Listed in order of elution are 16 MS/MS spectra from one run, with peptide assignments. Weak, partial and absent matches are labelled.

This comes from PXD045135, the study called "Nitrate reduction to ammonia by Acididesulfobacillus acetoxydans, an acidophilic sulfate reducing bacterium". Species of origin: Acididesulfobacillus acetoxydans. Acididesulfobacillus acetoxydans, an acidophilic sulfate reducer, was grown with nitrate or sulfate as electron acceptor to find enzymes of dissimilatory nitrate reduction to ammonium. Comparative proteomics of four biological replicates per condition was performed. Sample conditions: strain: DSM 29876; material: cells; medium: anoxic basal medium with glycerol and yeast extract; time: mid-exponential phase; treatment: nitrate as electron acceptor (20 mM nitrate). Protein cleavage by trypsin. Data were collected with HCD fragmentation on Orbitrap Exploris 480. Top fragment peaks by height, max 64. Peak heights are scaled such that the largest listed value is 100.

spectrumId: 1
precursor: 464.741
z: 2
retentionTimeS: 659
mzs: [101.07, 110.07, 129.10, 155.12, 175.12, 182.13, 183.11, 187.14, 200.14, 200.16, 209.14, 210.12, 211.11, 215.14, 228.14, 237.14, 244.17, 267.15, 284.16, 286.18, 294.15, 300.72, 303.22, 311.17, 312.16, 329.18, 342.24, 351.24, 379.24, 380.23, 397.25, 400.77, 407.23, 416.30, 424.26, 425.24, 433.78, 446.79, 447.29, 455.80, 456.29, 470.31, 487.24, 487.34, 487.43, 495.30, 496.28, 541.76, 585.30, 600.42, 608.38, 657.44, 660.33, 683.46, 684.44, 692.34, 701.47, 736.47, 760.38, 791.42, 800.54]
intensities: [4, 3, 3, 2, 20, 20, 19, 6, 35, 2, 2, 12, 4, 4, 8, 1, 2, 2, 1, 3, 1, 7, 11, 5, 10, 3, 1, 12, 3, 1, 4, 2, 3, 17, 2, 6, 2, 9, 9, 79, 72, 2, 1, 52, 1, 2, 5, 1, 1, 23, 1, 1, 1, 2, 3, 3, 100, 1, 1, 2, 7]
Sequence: HVDIASMR
Conf.: fairly high, 90%
Molecular formula: C38H65N13O12S | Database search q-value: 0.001 | Protein: Alanine-tRNA ligase (DEACI_2567, A0A8S0Y3H2) | Protein's organism: Acididesulfobacillus acetoxydans
Ion assignments:
| m/z | ion |
|---|---|
| 110.07 | imm. H |
| 175.12 | y1+ |
| 209.14 | a2+ |
| 237.14 | b2+ |
| 692.34 | y6+ |
| 791.42 | y7+ |
Likely also present: QVTLAIKR [z=2] - b2+ 228.14, y2+ 303.22, b3+ 329.18, y3+ 416.30, y4+ 487.34, y5+ 600.42, y6+ 701.47, y7+ 800.54

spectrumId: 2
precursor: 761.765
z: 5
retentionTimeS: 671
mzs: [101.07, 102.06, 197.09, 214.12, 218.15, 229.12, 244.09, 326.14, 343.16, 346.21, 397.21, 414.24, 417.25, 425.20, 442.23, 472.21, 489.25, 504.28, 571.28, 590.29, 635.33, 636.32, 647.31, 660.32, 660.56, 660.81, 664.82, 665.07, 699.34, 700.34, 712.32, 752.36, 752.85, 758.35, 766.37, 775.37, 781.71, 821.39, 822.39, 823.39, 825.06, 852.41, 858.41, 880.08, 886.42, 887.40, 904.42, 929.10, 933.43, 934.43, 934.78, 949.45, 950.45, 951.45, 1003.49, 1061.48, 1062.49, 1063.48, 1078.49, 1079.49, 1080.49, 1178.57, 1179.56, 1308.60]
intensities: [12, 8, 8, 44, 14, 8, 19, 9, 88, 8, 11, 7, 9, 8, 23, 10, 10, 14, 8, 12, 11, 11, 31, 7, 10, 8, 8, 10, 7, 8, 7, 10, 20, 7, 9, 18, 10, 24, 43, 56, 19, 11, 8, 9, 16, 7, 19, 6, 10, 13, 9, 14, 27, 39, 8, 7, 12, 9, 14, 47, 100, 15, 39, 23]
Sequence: ELGGNGRKEAGQAQMNKGAGTSAEETTQVEQGTGAEGR
Conf.: low, 60%
Ion assignments:
| m/z | ion |
|---|---|
| 101.07 | imm. Q |
| 102.06 | a1+ |
| 489.25 | y5+ |
| 590.29 | y6+ |
| 647.31 | y7+ |
| 758.35 | parent-NH3^5 |
| 775.37 | y8+ |
| 781.71 | b24+++ |
| 821.39 | b16++ |
| 823.39 | y16-NH3++ |
| 858.41 | b26+++ |
| 886.42 | y9-H2O+ |
| 887.40 | y9-NH3+ |
| 904.42 | y9+ |
| 934.78 | b28+++ |
| 1003.49 | y10+ |

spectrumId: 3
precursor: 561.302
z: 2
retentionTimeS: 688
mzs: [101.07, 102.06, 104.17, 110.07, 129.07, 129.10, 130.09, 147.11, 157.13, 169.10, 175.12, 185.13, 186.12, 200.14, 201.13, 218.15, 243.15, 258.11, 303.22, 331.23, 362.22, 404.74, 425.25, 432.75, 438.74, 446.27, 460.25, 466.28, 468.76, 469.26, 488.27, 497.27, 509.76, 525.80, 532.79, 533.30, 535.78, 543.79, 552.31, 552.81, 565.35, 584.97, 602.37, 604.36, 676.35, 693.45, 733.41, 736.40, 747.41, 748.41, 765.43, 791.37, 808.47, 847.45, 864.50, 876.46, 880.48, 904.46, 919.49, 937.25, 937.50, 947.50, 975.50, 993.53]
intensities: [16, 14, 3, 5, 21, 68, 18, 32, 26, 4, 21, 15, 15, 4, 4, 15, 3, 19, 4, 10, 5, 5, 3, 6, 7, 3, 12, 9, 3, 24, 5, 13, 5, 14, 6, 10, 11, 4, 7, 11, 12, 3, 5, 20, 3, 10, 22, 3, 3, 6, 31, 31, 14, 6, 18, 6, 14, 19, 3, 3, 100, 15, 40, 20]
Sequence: GAEVYRDLAK
Conf.: high, 99%
Molecular formula: C49H80N14O16 | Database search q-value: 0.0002 | Protein: Sporulation initiation inhibitor protein Soj (DEACI_0443, A0A8S0WL41) | Protein's organism: Acididesulfobacillus acetoxydans
Ion assignments:
| m/z | ion |
|---|---|
| 101.07 | a2+ |
| 102.06 | imm. E |
| 129.07 | b2+ |
| 129.10 | y1-H2O+ |
| 130.09 | y1-NH3+ |
| 147.11 | y1+ |
| 200.14 | y2-H2O+ |
| 201.13 | y2-NH3+ |
| 218.15 | y2+ |
| 258.11 | b3+ |
| 331.23 | y3+ |
| 432.75 | y7++ |
| 488.27 | y8-H2O++ |
| 497.27 | y8++ |
| 532.79 | y9++ |
| 602.37 | y5+ |
| 676.35 | b6+ |
| 748.41 | y6-NH3+ |
| 765.43 | y6+ |
| 791.37 | b7+ |
| 864.50 | y7+ |
| 876.46 | a8+ |
| 904.46 | b8+ |
| 947.50 | a9+ |
| 975.50 | b9+ |
| 993.53 | y8+ |
Likely also present: GKGFEGMIKR [z=2] - y1+ 175.12, b2+ 186.12, b3+ 243.15, y2+ 303.22, y5+ 604.36, y6+ 733.41, y7+ 880.48, y8+ 937.50

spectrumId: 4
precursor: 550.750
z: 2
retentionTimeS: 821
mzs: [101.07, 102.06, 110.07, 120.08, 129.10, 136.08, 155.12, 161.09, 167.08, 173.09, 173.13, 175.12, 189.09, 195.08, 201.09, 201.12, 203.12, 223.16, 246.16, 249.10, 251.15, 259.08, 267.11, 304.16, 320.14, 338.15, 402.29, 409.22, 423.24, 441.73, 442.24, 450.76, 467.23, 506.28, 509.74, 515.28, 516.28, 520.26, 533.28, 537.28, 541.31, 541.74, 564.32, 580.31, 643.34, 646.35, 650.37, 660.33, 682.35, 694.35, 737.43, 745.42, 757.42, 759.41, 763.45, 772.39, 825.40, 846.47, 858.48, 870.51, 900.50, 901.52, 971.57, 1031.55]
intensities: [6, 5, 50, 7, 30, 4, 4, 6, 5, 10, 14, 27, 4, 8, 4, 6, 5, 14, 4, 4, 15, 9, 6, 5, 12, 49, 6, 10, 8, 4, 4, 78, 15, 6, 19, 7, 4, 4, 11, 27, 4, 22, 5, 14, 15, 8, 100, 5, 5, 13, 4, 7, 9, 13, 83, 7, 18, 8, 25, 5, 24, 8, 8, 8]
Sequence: QM(ox)MNIYER
Conf.: fairly high, 90%
Molecular formula: C45H73N13O15S2 | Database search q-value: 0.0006 | Protein: UTP--glucose-1-phosphate uridylyltransferase (DEACI_0267, A0A8S0WVJ6) | Protein's organism: Acididesulfobacillus acetoxydans
Ion assignments:
| m/z | ion |
|---|---|
| 101.07 | a1+ |
| 102.06 | imm. E |
| 136.08 | imm. Y |
| 175.12 | y1+ |
| 259.08 | b2-NH3+ |
| 304.16 | y2+ |
| 467.23 | y3+ |
| 580.31 | y4+ |
| 694.35 | y5+ |
| 825.40 | y6+ |
Likely also present: AEHLLQYAR [z=2] - b2+ 201.09, y2+ 246.16, b3+ 338.15, y3+ 409.22, y4+ 537.28, y5+ 650.37, y6+ 763.45

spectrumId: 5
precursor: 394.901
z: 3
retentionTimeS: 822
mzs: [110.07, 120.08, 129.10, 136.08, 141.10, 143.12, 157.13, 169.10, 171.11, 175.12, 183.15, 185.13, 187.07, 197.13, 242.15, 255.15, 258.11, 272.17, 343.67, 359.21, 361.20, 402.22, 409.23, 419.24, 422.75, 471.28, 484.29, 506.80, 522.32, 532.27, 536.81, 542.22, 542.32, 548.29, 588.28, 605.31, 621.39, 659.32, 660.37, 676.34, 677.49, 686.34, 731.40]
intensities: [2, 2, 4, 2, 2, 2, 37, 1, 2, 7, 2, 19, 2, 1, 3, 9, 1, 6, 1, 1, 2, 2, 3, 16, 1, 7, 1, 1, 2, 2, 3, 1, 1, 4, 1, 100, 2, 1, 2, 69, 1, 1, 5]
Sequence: VAAPIAKDLER
Conf.: fairly high, 90%
Molecular formula: C52H91N15O16 | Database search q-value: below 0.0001 | Protein: ABC-type metal ion transporter, periplasmic subunit (DEACI_2645, A0A8S0WPJ9) | Protein's organism: Acididesulfobacillus acetoxydans
Ion assignments:
| m/z | ion |
|---|---|
| 143.12 | a2+ |
| 171.11 | b2+ |
| 175.12 | y1+ |
| 242.15 | b3+ |
| 422.75 | y7++ |
| 471.28 | y8++ |
| 506.80 | y9++ |
| 532.27 | y4+ |
| 542.32 | y10++ |
| 660.37 | y5+ |
| 731.40 | y6+ |
Likely also present: LAGEFPR [z=2] - b2+ 185.13, y2+ 272.17, y3+ 419.24, y4+ 548.29, y5+ 605.31, y6+ 676.34

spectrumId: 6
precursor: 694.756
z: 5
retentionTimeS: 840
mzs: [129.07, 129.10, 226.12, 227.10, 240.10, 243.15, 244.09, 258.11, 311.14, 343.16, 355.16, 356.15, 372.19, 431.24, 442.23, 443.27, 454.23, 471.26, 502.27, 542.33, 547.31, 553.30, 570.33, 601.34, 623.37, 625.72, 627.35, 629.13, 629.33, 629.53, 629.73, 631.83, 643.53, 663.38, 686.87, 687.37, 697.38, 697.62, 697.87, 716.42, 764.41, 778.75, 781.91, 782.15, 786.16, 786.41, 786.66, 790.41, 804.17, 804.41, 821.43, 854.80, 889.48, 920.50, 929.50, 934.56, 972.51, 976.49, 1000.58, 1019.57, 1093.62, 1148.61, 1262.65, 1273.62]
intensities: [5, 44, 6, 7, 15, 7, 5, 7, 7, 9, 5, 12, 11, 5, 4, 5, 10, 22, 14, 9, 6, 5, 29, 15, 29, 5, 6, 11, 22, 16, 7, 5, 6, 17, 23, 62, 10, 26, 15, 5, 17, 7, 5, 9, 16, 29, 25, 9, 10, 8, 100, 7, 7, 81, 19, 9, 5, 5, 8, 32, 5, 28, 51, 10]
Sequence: EQAPEEPQNLSTNRDEAEPLKPVHTGEKIGR
Conf.: low, 60%
Ion assignments:
| m/z | ion |
|---|---|
| 240.10 | b2-H2O+ |
| 258.11 | b2+ |
| 311.14 | b3-H2O+ |
| 547.31 | y10++ |
| 629.13 | y28^5 |
| 629.33 | y28^5 iso1 |
| 629.53 | y28^5 iso2 |
| 629.73 | y28^5 iso3 |
| 716.42 | y13++ |
| 778.75 | y21+++ |
| 929.50 | y25+++ |
| 972.51 | y26+++ |
| 1093.62 | y10+ |

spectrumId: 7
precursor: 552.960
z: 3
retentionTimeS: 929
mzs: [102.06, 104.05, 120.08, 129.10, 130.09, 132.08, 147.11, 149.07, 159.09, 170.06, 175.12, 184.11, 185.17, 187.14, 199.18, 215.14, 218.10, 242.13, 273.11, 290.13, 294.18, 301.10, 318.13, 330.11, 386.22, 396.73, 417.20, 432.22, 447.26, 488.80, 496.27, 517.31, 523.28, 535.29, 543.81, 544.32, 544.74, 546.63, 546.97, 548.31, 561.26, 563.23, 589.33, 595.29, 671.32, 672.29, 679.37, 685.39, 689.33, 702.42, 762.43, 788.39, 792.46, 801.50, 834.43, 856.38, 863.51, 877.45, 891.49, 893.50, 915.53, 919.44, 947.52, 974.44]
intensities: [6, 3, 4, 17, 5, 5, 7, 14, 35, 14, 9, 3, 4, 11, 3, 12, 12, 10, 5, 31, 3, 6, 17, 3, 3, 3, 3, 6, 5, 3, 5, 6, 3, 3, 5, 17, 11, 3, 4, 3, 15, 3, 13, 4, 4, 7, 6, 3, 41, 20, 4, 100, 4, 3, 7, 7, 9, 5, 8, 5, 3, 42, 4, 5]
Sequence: EKGGGPSENVLNNTLK
Conf.: fairly high, 90%
Molecular formula: C69H117N21O26 | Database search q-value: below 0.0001 | Protein: CRISPR-associated protein TM1802 (DEACI_0127, A0A8S0Y048) | Protein's organism: Acididesulfobacillus acetoxydans
Ion assignments:
| m/z | ion |
|---|---|
| 102.06 | a1+ |
| 129.10 | y1-H2O+ |
| 130.09 | y1-NH3+ |
| 147.11 | y1+ |
| 589.33 | y5+ |
| 595.29 | b7-H2O+ |
| 685.39 | y6-NH3+ |
| 702.42 | y6+ |
| 856.38 | b9+ |
| 915.53 | y8+ |

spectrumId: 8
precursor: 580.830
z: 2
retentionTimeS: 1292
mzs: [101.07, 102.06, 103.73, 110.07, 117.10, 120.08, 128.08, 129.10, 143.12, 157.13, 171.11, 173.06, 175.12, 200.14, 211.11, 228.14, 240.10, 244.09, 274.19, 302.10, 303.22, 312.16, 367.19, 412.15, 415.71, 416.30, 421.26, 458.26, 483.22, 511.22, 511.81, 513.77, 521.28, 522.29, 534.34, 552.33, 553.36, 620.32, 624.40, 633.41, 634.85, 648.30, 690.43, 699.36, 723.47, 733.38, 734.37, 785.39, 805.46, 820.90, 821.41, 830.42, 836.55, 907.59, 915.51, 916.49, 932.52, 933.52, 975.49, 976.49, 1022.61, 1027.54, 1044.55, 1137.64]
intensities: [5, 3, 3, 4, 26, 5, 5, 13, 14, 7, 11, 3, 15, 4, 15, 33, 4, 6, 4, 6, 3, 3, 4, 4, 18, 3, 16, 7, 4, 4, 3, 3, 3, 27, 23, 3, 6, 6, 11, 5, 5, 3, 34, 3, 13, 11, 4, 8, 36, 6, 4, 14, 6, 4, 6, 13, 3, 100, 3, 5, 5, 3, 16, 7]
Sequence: VQQDGVIFVR
Conf.: high, 99%
Molecular formula: C52H85N15O15 | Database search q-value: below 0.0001 | Protein: CoB--CoM heterodisulfide reductase 1 iron-sulfur subunit A (DEACI_0457, A0A8S0W1S7) | Protein's organism: Acididesulfobacillus acetoxydans
Ion assignments:
| m/z | ion |
|---|---|
| 101.07 | imm. Q |
| 120.08 | imm. F |
| 173.06 | int(DG) |
| 175.12 | y1+ |
| 200.14 | a2+ |
| 211.11 | b2-NH3+ |
| 228.14 | b2+ |
| 244.09 | int(QD) |
| 274.19 | y2+ |
| 421.26 | y3+ |
| 458.26 | y8-H2O++ |
| 511.22 | b5-NH3+ |
| 522.29 | y9-H2O++ |
| 534.34 | y4+ |
| 633.41 | y5+ |
| 690.43 | y6+ |
| 805.46 | y7+ |
| 915.51 | y8-H2O+ |
| 916.49 | y8-NH3+ |
| 933.52 | y8+ |
| 1044.55 | y9-NH3+ |
Likely also present: VAGDEMDDAIVAHIKR [z=3] - b2+ 171.11, y2+ 303.22, y3+ 416.30, y4+ 553.36, y5+ 624.40, y6+ 723.47, y7+ 836.55, y8+ 907.59, y9+ 1022.61, y10+ 1137.64

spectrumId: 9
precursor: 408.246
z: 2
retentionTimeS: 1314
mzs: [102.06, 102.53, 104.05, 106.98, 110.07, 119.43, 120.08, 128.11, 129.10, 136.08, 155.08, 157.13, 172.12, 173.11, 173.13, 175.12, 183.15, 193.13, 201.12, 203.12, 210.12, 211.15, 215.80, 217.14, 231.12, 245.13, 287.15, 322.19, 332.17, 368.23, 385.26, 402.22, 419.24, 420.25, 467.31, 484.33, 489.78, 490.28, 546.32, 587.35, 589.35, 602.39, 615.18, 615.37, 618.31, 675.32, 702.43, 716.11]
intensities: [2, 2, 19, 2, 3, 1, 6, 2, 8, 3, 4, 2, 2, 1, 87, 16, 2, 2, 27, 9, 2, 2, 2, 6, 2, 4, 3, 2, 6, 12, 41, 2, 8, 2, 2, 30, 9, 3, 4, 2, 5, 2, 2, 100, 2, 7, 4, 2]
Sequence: SLMVPLR
Conf.: fairly high, 90%
Molecular formula: C36H66N10O9S | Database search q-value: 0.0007 | Protein: Amino acid transporter (DEACI_2874, A0A8S0XZ45) | Protein's organism: Acididesulfobacillus acetoxydans
Ion assignments:
| m/z | ion |
|---|---|
| 104.05 | imm. M |
| 173.13 | a2+ |
| 175.12 | y1+ |
| 183.15 | int(PL-CO) |
| 201.12 | b2+ |
| 203.12 | int(MV-CO) |
| 211.15 | int(PL) |
| 217.14 | int(LM-CO) |
| 231.12 | int(MV) |
| 245.13 | int(LM) |
| 332.17 | b3+ |
| 368.23 | y3-NH3+ |
| 385.26 | y3+ |
| 484.33 | y4+ |
| 615.37 | y5+ |

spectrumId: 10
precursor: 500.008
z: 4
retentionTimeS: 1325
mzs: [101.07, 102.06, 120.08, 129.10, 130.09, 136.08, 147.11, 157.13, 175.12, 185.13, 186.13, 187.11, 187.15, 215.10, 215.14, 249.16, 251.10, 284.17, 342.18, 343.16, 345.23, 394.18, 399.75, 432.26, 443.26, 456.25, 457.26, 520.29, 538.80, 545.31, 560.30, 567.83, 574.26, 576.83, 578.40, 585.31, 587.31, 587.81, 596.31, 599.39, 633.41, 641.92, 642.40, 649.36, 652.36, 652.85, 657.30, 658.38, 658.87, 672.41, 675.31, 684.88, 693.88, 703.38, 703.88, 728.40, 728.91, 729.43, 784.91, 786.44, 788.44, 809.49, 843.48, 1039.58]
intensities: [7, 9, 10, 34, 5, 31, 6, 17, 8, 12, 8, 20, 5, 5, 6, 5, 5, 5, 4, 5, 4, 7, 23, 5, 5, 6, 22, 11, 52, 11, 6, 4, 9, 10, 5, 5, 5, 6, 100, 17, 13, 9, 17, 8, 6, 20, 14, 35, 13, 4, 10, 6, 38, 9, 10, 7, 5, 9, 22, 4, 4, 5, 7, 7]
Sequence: ENGKYTLDYDRPLSIGR
Conf.: high, 99%
Molecular formula: C87H137N25O29 | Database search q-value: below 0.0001 | Protein: Probable glycine dehydrogenase (decarboxylating) subunit 2 (gcvPB, A0A8S0X104) | Protein's organism: Acididesulfobacillus acetoxydans
Ion assignments:
| m/z | ion |
|---|---|
| 102.06 | a1+ |
| 136.08 | imm. Y |
| 175.12 | y1+ |
| 186.13 | int(GK) |
| 187.15 | int(TL-CO) |
| 215.10 | b4++ |
| 215.14 | int(TL) |
| 345.23 | y3+ |
| 399.75 | y7++ |
| 432.26 | y4+ |
| 457.26 | y8++ |
| 538.80 | y9++ |
| 574.26 | b5-H2O+ |
| 585.31 | y15+++ |
| 587.31 | y10-H2O++ |
| 587.81 | y10-NH3++ |
| 596.31 | y10++ |
| 642.40 | y6+ |
| 652.85 | y11++ |
| 675.31 | b6-H2O+ |
| 703.38 | y12++ |
| 703.88 | y12++ iso1 |
| 784.91 | y13++ |

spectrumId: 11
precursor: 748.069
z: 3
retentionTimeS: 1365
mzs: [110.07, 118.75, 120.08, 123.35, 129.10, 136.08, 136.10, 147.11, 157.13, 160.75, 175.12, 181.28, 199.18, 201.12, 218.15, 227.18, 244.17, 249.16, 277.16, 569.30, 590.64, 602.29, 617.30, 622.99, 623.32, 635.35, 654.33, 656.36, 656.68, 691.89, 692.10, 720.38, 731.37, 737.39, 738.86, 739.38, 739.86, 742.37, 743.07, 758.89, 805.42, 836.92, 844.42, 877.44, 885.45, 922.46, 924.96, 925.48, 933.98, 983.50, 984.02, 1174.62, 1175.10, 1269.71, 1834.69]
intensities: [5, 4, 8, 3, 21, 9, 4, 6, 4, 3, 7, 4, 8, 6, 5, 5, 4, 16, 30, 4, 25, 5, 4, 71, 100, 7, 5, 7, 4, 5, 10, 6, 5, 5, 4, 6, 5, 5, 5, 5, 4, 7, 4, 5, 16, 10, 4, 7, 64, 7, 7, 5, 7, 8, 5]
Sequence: LYVPPGVWGHLHQRPEGGSR
Conf.: fairly high, 90%
Molecular formula: C102H152N32O26 | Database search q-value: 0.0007 | Protein: Hydantoinase/oxoprolinase (DEACI_2604, A0A8S0VXI1) | Protein's organism: Acididesulfobacillus acetoxydans
Ion assignments:
| m/z | ion |
|---|---|
| 110.07 | imm. H |
| 136.08 | imm. Y |
| 175.12 | y1+ |
| 249.16 | a2+ |
| 277.16 | b2+ |
| 602.29 | y6+ |
| 622.99 | y17+++ |
| 623.32 | y17+++ iso1 |
| 758.89 | y13++ |
| 836.92 | y15++ |
| 885.45 | y16++ |
| 924.96 | y17-H2O++ |
| 925.48 | b16-NH3++ |
| 933.98 | b16++ |
| 983.50 | y18++ |

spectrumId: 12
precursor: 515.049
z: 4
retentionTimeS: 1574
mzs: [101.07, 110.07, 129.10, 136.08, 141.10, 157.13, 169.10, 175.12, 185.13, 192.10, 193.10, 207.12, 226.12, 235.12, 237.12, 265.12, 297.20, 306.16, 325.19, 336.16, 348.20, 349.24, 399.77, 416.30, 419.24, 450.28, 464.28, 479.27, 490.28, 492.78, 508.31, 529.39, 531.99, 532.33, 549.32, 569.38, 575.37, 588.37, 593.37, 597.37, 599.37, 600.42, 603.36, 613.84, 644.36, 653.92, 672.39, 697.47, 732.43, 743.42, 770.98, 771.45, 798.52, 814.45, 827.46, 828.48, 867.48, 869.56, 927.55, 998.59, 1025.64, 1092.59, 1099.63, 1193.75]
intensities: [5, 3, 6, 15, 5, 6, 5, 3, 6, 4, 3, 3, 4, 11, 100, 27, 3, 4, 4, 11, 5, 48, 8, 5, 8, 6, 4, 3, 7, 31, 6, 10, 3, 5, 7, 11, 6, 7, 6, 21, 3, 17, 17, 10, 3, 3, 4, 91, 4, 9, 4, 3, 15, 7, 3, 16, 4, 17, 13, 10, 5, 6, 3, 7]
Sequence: IYKLDVVEIPTNRPMIR
Conf.: fairly high, 90%
Molecular formula: C93H157N25O25S | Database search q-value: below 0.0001 | Protein: Protein translocase subunit SecA (secA, A0ABM9R9V2) | Protein's organism: Acididesulfobacillus acetoxydans
Ion assignments:
| m/z | ion |
|---|---|
| 136.08 | imm. Y |
| 175.12 | y1+ |
| 419.24 | y3+ |
| 492.78 | y8++ |
| 549.32 | y9++ |
| 613.84 | y10++ |
| 672.39 | y5+ |
| 732.43 | b6+ |
| 771.45 | b13++ |
Likely also present: TYAIAPHIPAGVATPAILRK [z=4] - b2+ 265.12, b3+ 336.16, y3+ 416.30, y4+ 529.39, y5+ 600.42, y6+ 697.47, y7+ 798.52, b8+ 867.48, y8+ 869.56, b11+ 1092.59, y12+ 1193.75

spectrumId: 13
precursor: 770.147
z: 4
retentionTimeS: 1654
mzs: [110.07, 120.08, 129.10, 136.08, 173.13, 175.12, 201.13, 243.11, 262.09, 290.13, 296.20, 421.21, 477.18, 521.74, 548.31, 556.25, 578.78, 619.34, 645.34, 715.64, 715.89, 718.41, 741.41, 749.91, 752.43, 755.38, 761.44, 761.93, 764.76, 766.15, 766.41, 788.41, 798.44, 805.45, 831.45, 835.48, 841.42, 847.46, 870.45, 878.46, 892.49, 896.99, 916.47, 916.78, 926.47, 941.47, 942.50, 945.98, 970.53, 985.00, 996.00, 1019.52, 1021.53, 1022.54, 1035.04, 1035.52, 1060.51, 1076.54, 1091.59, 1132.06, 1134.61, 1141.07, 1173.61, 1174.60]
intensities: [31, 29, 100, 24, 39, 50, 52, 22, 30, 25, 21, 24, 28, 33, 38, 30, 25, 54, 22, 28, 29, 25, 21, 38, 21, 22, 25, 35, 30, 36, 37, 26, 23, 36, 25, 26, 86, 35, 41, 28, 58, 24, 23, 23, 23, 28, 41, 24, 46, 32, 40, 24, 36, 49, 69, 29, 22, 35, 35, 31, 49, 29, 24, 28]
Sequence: ISINGAELQNTSPHYVVENGIATIHEDR
Conf.: fairly high, 90%
Molecular formula: C132H209N39O46 | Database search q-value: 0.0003 | Protein: ABC transporter (DEACI_0589, A0A8S0W3B1) | Protein's organism: Acididesulfobacillus acetoxydans
Ion assignments:
| m/z | ion |
|---|---|
| 110.07 | imm. H |
| 136.08 | imm. Y |
| 173.13 | a2+ |
| 175.12 | y1+ |
| 201.13 | b2+ |
| 243.11 | int(NGA) |
| 296.20 | b3-H2O+ |
| 421.21 | y7++ |
| 556.25 | y4+ |
| 798.44 | b8+ |
| 841.42 | y7+ |
| 916.47 | y16-H2O++ |
| 1019.52 | y18++ |
| 1022.54 | b10-H2O+ |
| 1076.54 | y19++ |
| 1132.06 | y20-NH3++ |

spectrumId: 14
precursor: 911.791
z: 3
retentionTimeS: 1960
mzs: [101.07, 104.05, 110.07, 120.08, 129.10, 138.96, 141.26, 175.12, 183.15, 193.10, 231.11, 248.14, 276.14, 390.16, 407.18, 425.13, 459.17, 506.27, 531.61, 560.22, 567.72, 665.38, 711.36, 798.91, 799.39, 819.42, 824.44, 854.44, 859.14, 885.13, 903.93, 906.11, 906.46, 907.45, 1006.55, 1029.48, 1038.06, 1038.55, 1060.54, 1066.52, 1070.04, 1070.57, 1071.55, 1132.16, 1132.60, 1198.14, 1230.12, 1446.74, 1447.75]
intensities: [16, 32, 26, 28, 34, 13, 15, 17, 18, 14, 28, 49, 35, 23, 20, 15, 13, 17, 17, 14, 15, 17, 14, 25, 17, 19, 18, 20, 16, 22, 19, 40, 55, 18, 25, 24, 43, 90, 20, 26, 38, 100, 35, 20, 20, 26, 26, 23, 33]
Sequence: QFMSTPVIM(ox)VHPNDTIADTIALM(ox)R
Conf.: fairly high, 85%
Molecular formula: C118H193N31O37S3 | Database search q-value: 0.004 | Protein: CBS domain protein (DEACI_0430, A0A8S0WVR3) | Protein's organism: Acididesulfobacillus acetoxydans
Ion assignments:
| m/z | ion |
|---|---|
| 101.07 | a1+ |
| 104.05 | imm. M |
| 110.07 | imm. H |
| 120.08 | imm. F |
| 175.12 | y1+ |
| 248.14 | a2+ |
| 276.14 | b2+ |
| 390.16 | b3-NH3+ |
| 407.18 | b3+ |
| 506.27 | y4+ |
| 906.11 | parent-NH3+++ |
| 906.46 | y8+ |
| 1070.04 | y19++ |
| 1446.74 | y13+ |
| 1447.75 | y13+ iso1 |

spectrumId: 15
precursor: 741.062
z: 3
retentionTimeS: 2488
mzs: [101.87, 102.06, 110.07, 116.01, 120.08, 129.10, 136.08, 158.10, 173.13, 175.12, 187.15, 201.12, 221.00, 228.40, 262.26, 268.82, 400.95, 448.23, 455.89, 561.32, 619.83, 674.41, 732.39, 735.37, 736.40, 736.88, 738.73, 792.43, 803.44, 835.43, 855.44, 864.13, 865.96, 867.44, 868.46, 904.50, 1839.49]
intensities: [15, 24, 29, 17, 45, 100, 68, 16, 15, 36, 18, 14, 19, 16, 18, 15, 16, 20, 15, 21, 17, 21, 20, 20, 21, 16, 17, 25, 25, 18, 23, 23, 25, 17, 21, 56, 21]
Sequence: KYKADSVPDEAITELLMAAR
Conf.: fairly high, 90%
Molecular formula: C97H161N25O32S | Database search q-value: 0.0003 | Protein: Nitroreductase family (DEACI_0747, A0A8S0XV88) | Protein's organism: Acididesulfobacillus acetoxydans
Ion assignments:
| m/z | ion |
|---|---|
| 102.06 | imm. E |
| 136.08 | imm. Y |
| 158.10 | y1-NH3+ |
| 175.12 | y1+ |
| 448.23 | y4+ |
| 561.32 | y5+ |
| 674.41 | y6+ |
| 735.37 | parent-NH3+++ |
| 792.43 | b7+ |
| 803.44 | y7+ |
| 904.50 | y8+ |

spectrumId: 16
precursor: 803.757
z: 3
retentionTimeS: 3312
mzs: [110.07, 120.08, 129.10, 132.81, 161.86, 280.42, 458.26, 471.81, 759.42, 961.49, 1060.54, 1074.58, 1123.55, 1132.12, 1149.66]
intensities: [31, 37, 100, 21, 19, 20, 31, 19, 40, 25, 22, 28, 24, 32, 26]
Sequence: GGSSGELATIYSIVDSLTSLPDVK
Conf.: low, 60%
Ion assignments:
| m/z | ion |
|---|---|
| 129.10 | y1-H2O+ |
| 458.26 | y4+ |
| 759.42 | y7+ |
| 1074.58 | y10+ |
| 1123.55 | b12+ |